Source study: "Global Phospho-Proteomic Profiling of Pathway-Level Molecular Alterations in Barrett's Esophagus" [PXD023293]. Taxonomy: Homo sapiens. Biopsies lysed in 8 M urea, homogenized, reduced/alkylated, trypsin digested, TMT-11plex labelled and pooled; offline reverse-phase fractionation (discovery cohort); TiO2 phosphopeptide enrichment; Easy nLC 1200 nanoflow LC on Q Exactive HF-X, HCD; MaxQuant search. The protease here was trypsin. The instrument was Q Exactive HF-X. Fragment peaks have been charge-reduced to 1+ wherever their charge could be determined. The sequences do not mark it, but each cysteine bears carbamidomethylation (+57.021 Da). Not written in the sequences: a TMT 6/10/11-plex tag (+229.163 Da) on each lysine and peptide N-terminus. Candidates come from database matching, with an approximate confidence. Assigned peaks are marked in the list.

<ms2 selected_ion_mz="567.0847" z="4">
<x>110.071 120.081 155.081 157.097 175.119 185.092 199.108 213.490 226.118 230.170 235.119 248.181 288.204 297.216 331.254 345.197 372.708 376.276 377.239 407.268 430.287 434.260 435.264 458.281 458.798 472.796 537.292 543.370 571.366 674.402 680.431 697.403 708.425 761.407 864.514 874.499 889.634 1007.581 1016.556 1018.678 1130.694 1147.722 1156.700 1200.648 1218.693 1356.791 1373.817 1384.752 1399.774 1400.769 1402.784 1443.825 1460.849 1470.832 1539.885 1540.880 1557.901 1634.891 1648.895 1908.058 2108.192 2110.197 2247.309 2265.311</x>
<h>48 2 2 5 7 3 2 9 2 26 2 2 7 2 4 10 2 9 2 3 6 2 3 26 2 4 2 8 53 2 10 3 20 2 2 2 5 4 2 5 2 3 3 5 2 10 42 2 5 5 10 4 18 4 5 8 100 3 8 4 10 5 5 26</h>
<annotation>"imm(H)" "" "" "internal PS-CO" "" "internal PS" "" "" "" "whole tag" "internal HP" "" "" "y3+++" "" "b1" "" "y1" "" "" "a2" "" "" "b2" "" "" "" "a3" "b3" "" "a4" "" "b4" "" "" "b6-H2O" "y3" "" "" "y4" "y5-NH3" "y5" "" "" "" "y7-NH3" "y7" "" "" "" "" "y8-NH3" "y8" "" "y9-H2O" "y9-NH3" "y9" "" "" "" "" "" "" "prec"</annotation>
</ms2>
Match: DLLHPSPEEEKRK
ID confidence: secure
Modified residues: only the fixed ones | Precursor error: -0.0 ppm | Share of listed intensity explained: 76% | Bonds covered: 10 of 12 | From protein: Small ribosomal subunit protein eS27 (RPS27, P42677) | Position in protein: 6-18 | Species: Homo sapiens